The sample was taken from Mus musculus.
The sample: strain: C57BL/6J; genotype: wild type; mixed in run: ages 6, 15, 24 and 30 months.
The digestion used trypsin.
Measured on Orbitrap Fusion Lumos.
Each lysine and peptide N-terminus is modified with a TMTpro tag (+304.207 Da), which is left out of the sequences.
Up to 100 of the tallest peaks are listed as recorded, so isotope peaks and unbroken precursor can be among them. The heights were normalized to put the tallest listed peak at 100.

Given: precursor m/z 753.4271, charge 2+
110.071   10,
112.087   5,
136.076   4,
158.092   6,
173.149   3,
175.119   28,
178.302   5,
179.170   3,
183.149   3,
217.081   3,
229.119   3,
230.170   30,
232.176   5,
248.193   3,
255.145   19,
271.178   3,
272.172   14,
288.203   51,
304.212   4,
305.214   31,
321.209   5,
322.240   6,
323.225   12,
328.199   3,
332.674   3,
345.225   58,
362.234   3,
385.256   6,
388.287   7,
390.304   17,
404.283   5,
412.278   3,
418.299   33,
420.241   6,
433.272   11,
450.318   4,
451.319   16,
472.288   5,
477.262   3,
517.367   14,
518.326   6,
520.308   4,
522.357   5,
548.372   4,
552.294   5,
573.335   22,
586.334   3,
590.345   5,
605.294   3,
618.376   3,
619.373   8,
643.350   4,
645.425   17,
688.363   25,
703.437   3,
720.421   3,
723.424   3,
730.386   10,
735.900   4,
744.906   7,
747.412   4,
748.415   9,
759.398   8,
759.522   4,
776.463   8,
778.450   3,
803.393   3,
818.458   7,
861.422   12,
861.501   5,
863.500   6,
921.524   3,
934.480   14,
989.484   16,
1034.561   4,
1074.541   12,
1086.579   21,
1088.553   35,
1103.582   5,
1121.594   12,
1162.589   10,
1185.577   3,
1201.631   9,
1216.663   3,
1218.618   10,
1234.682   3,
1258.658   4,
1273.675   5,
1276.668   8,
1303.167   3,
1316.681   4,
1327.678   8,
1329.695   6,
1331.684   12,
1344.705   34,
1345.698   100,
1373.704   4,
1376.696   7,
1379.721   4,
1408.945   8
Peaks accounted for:
175.119 y1
272.172 y2
385.256 y3
472.288 y4
586.334 y5
643.350 y6
730.386 y7
861.422 y8
989.484 y9
1088.553 y10
418.299 b1
517.367 b2
645.425 b3
776.463 b4
863.500 b5
1034.561 b7
1121.594 b8
1234.682 b9
158.092 y1-NH3
255.145 y2-NH3
1103.582 b8-H2O
1216.663 b9-H2O
390.304 a1
744.906 precursor-NH3++
112.087 R-NH3 immonium
305.214 intact tag
Candidate peptides:
1) IVQMSGNSLPR | near certain, 99%
Monoisotopic mass: 1504.8356 Da; Precursor error: +2.7 ppm; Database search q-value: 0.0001; Protein match: SAFB-like transcription modulator (Sltm, Q8CH25); Protein's organism: Mus musculus; Observed mass: 1504.840 Da